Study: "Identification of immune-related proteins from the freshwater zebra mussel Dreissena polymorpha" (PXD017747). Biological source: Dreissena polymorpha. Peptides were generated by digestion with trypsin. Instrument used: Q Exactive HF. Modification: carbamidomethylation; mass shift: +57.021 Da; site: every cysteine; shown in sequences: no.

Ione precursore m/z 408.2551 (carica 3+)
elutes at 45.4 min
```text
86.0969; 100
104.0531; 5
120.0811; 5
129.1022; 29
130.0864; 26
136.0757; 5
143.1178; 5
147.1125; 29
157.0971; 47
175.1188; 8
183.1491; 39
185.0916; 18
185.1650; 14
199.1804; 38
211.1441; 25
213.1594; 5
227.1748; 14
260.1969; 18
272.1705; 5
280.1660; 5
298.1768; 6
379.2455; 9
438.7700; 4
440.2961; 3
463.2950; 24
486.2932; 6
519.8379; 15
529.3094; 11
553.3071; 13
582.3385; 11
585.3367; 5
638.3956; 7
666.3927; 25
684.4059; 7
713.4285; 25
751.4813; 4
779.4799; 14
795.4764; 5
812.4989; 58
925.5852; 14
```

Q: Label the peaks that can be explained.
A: y1 = 147.1125; y2 = 260.1969; y4 = 486.2932; y6 = 713.4285; y7 = 812.4989; y8 = 925.5852; y8^2 = 463.2950; y9^2 = 519.8379; y10^3 = 379.2455; b2 = 185.0916; b3 = 298.1768; y1-H2O = 129.1022; y1-NH3 = 130.0864; y7-NH3 = 795.4764; b3-H2O = 280.1660; a2 = 157.0971; internal PL-CO = 183.1491; internal IV-CO = 185.1650; internal LI-CO = 199.1804; internal PL = 211.1441; internal IV = 213.1594; internal LI = 227.1748; internal IVAR = 440.2961; immonium L/I = 86.0969

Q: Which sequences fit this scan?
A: SPLIVARPELK, probability 99%